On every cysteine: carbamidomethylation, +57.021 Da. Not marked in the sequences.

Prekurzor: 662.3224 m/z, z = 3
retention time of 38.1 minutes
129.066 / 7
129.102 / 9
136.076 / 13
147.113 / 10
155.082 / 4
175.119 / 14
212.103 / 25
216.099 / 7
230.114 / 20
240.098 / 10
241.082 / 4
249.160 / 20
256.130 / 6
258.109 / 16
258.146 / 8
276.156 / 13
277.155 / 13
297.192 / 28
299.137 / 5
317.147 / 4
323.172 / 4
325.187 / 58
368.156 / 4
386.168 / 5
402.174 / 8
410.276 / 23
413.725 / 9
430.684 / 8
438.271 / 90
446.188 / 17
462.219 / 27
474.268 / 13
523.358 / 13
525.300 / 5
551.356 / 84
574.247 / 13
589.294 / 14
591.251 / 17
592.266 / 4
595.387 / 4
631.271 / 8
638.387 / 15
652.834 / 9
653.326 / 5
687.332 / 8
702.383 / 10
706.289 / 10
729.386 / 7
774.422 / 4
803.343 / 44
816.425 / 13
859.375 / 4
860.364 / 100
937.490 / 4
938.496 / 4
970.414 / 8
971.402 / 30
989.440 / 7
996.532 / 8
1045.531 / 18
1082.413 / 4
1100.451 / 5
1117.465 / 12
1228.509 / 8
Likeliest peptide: GPGLIISTQEQGPDEGEEK isolated at M+1, 90%
PTMs: none
Calculated mass: 1982.9433 Da
Explained intensity: 72%
From protein: Amyloid beta precursor protein binding family B member 1 (APBB1, O00213)
Position in protein: 134-152
Species: Homo sapiens
Stretches of unproven order: G1-P2, T8-Q9, D14-E15, G16-E17
Peaks accounted for:
  860.364 y8
  438.271 b5
  551.356 b6
  325.187 b4
  803.343 y7
  971.402 y9-NH3
  297.192 a4
  462.219 y4
  212.103 b3
  410.276 a5
  230.114 internal TQ
  446.188 internal STQE
  258.109 internal QE
  638.387 b7
  523.358 a6
  276.156 y2
  1117.465 y10
  240.098 internal QE-H2O
  147.113 y1
  706.289 y6
  129.102 y1-H2O
  402.174 y7 2+
  430.684 y8 2+
  996.532 b10
  258.146 y2-H2O
  970.414 y9-H2O
  299.137 internal STQ-H2O
  386.168 internal QEQ
  317.147 internal STQ
  155.082 b2
  368.156 internal QEQ-H2O

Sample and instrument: Species of origin: Homo sapiens. Protease used: trypsin. Note that fragmentation was by HCD.